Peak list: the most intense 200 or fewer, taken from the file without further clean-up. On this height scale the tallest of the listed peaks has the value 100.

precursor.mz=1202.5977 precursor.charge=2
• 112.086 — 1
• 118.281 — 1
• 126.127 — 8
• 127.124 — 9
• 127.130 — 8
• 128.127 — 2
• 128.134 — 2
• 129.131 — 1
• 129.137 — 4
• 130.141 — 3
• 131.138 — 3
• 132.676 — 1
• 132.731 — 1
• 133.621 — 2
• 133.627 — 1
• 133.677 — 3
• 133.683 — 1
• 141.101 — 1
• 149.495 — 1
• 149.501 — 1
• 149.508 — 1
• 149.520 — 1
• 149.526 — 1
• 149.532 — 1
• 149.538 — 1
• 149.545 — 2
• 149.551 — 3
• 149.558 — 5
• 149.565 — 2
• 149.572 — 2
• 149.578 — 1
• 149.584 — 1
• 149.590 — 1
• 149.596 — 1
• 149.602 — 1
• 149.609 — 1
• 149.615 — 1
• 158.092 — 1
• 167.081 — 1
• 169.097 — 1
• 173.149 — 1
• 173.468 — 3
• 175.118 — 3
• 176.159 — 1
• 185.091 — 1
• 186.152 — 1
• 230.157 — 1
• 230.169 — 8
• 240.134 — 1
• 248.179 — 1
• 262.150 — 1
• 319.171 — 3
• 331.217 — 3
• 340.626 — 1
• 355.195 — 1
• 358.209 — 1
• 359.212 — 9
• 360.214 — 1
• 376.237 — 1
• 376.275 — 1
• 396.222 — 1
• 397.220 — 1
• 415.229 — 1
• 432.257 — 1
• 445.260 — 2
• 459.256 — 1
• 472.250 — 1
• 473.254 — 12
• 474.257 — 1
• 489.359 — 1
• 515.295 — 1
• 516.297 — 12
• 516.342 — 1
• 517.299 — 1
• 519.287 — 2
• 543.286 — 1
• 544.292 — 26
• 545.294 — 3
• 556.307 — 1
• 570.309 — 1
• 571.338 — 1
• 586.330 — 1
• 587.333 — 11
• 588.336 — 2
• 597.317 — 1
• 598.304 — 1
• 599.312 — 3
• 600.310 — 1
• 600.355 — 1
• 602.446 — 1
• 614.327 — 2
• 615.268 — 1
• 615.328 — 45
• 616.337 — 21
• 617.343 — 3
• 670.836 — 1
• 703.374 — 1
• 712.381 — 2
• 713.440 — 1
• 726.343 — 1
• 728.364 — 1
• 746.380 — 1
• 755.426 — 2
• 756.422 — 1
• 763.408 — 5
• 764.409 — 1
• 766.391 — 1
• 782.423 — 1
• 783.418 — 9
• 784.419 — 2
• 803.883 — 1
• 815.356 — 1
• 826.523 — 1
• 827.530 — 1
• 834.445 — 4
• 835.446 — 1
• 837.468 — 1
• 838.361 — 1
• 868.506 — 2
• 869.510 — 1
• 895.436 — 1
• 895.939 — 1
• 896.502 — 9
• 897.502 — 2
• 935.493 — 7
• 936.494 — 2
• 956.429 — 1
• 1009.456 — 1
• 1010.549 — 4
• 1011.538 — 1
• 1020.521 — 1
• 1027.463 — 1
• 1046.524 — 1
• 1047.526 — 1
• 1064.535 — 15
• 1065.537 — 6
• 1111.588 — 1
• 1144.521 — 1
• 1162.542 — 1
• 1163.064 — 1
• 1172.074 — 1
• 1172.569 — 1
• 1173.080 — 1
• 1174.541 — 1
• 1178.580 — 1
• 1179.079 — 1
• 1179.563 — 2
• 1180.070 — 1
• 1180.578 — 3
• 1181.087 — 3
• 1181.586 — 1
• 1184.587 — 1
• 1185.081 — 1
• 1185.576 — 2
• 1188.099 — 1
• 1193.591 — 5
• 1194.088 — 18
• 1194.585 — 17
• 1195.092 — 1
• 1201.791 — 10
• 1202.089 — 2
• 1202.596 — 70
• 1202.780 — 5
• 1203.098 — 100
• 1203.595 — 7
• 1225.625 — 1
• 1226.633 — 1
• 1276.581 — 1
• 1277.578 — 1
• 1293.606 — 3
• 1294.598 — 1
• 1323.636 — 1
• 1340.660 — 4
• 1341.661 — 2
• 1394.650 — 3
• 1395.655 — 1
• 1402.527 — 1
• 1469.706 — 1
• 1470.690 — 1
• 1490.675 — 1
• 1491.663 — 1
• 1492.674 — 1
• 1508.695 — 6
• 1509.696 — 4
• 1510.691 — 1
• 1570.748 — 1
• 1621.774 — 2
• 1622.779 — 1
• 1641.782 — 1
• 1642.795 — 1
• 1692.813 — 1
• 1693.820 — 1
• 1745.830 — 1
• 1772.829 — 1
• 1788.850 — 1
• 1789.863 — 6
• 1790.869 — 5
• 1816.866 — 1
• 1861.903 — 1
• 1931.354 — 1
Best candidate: (tmt)-ENAAPAINTNDETAFPSLGSR
Confidence: confident, 99%
Calculated monoisotopic mass: 2403.1869 Da
Precursor error: -2.5 ppm
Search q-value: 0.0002
Protein: Hyaluronan/mRNA-binding protein domain-containing protein (CTHT_0022330, G0S428)
Species: Chaetomium thermophilum
Residues the ladder does not order: none
Annotated peaks:
  175.118 y1
  262.150 y2
  319.171 y3
  432.257 y4
  519.287 y5
  763.408 y7
  834.445 y8
  935.493 y9
  1064.535 y10
  1179.563 y11
  1293.606 y12
  1394.650 y13
  1508.695 y14
  1621.774 y15
  1692.813 y16
  1789.863 y17
  895.436 y17(2+)
  359.212 b1
  473.254 b2
  544.292 b3
  615.328 b4
  712.381 b5
  783.418 b6
  896.502 b7
  1010.549 b8
  1111.588 b9
  1225.625 b10
  1340.660 b11
  1469.706 b12
  1570.748 b13
  1641.782 b14
  1788.850 b15
  158.092 y1-NH3
  415.229 y4-NH3
  599.312 y6-NH3
  746.380 y7-NH3
  1046.524 y10-H2O
  1162.542 y11-NH3
  1276.581 y12-NH3
  1490.675 y14-H2O
  1491.663 y14-NH3
  1772.829 y17-NH3
  597.317 b4-H2O
  598.304 b4-NH3
  766.391 b6-NH3
  1323.636 b11-NH3
  331.217 a1
  445.260 a2
  516.297 a3
  587.333 a4
  755.426 a6
  868.506 a7
  1193.591 precursor-H2O(2+)
  1194.088 precursor-NH3(2+)
  1202.596 precursor(2+)
  141.101 int(AP-CO)
  167.081 int(PS-H2O)
  169.097 int(AP)
  185.091 int(PS)
  240.134 int(AAP)
  355.195 int(PSLG)
  396.222 int(PAIN)
  112.086 R-NH3 immonium
  230.169 tag ion
  126.127 tag reporter
  127.124 tag reporter
  127.130 tag reporter
  128.127 tag reporter
  128.134 tag reporter
  129.131 tag reporter
  129.137 tag reporter
  130.141 tag reporter
  131.138 tag reporter
  360.214 b1 13C
  474.257 b2 13C
  517.299 a3 13C
  545.294 b3 13C
  588.336 a4 13C
  600.310 y6-NH3 13C
  616.337 b4 13C
  617.343 b4 13C2
  764.409 y7 13C
  784.419 b6 13C
  835.446 y8 13C
  869.510 a7 13C
  895.939 y17(2+) 13C
  897.502 b7 13C
  936.494 y9 13C
  1047.526 y10-H2O 13C
  1065.537 y10 13C
  1194.585 precursor-NH3(2+) 13C
  1195.092 precursor-NH3(2+) 13C2
  1203.098 precursor(2+) 13C
  1203.595 precursor(2+) 13C2
  1226.633 b10 13C
  1277.578 y12-NH3 13C
  1294.598 y12 13C
  1341.661 b11 13C
  1395.655 y13 13C
  1492.674 y14-NH3 13C
  1509.696 y14 13C
  1510.691 y14 13C2
  1622.779 y15 13C
  1642.795 b14 13C
  1693.820 y16 13C
  1790.869 y17 13C

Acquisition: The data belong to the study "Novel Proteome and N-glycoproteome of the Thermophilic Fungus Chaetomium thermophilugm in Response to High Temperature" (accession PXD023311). Sample from Thermochaetoides thermophila. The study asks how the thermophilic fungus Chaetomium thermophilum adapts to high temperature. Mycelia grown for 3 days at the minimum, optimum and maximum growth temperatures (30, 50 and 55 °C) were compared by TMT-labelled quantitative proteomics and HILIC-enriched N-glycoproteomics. Conditions of this sample: strain: CGMCC 3.17990; material: mycelium; medium: CCM medium; time: 3 days growth; temperature: 30, 50 and 55 °C mixed in one TMT set; fraction: 10. The peptides result from digestion with trypsin. Fragmentation by HCD; spectra measured on Q Exactive Plus.